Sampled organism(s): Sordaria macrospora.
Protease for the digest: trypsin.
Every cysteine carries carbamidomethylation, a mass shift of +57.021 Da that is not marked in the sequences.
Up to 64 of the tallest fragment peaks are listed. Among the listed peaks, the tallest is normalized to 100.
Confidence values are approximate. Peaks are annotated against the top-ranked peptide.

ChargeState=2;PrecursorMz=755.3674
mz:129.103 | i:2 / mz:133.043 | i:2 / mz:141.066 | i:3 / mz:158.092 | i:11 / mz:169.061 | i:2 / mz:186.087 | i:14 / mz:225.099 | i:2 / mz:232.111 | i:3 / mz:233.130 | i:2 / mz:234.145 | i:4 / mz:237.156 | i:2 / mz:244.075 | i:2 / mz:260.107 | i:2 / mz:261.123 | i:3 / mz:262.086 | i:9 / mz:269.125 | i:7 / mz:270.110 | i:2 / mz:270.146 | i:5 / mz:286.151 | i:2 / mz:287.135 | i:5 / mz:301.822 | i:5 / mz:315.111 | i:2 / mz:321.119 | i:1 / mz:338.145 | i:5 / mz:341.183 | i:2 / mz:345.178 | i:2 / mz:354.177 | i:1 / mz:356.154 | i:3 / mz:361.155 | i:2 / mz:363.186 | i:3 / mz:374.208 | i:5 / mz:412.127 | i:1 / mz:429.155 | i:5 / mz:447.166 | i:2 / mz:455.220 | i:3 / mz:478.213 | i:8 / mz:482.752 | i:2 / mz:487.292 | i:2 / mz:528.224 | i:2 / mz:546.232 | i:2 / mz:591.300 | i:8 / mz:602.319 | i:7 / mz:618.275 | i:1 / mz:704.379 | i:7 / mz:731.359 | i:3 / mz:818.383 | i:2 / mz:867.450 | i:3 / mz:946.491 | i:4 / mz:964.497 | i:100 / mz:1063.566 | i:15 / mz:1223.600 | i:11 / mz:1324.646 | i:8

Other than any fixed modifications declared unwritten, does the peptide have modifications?
Nope.

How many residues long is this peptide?
13 amino acid residues.

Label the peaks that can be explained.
[(234.15, "y2 +SK"), (363.19, "y3 +E"), (478.21, "y4 +D"), (591.30, "y5 +L"), (704.38, "y6 +L"), (867.45, "y7 +Y"), (964.50, "y8 +P"), (482.75, "y8 2+"), (1063.57, "y9 +V"), (1223.60, "y10 +C"), (1324.65, "y11 +T"), (186.09, "b2 +NA"), (287.14, "b3 +T"), (447.17, "b4 +C"), (546.23, "b5 +V"), (129.10, "y1-H2O"), (345.18, "y3-H2O"), (946.49, "y8-H2O"), (169.06, "b2-NH3"), (269.13, "b3-H2O"), (270.11, "b3-NH3"), (429.16, "b4-H2O"), (528.22, "b5-H2O"), (158.09, "a2"), (232.11, "int CV-CO"), (233.13, "int PY-CO"), (244.08, "int TC-H2O"), (260.11, "int CV"), (261.12, "int PY"), (262.09, "int TC"), (361.16, "int TCV"), (374.21, "int PYL"), (487.29, "int PYLL"), (602.32, "int PYLLD"), (731.36, "int PYLLDE"), (133.04, "Imm-C(cam)")]

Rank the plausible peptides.
1. NATCVPYLLDESK (firm, 99%)

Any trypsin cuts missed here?
Count: 0.

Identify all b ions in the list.
b2, b3, b4 and b5.